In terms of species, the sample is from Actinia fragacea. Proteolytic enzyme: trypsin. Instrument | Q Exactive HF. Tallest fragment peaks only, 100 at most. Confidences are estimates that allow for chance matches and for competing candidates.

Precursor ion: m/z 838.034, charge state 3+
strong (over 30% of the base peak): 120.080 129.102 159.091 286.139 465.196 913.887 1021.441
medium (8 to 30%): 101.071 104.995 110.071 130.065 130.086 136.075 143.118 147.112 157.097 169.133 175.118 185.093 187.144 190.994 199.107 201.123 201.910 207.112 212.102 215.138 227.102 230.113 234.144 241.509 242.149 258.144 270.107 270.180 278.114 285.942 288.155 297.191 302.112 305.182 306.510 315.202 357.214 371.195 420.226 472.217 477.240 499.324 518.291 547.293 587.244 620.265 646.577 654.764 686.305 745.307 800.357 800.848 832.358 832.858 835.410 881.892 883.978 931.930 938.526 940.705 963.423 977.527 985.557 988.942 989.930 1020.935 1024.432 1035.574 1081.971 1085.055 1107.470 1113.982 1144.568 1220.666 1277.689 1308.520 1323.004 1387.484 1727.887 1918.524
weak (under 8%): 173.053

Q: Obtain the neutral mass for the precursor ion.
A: Neutral mass: 2511.080 Da; formula: (m/z − 1.00728) × 3.

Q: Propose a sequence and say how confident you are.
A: DGLWDVYNQIHM[Oxidation]GSC[Carbamidomethyl]AENTASK (confidence 99%)

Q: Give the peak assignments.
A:
ion	m/z
Imm-Q	101.07
Imm-H	110.07
y(1)-H2O	129.10
y(1)-NH3	130.09
Imm-Y	136.08
y(1)	147.11
Imm-W	159.09
b(2)	173.05
y(2)	234.14
a(3)	258.14
b(3)	286.14
y(3)-NH3	288.16
y(3)	305.18
b(4)	472.22
b(5)	587.24
y(12)(2+)	654.76
b(6)	686.31
y(15)-CH4SO(2+)	800.36
y(15)(2+)	832.36
y(15)(2+) iso1	832.86
y(16)-CH4SO(2+)	881.89
y(16)(2+)	913.89
b(8)	963.42
y(18)-CH4SO(2+)	988.94
y(18)(2+)	1020.94
y(18)(2+) iso1	1021.44
y(10)	1024.43
y(19)-CH4SO(2+)	1081.97
y(11)-CH4SO	1107.47
y(19)(2+)	1113.98
y(12)	1308.52

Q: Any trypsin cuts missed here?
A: It has none.

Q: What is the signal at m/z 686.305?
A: Ion: b(6). m/z: 686.305. Corresponds to the first 6 residues (DGLWDV), charge 1+.

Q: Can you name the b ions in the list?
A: b2, b3, b4, b5, b6 and b8.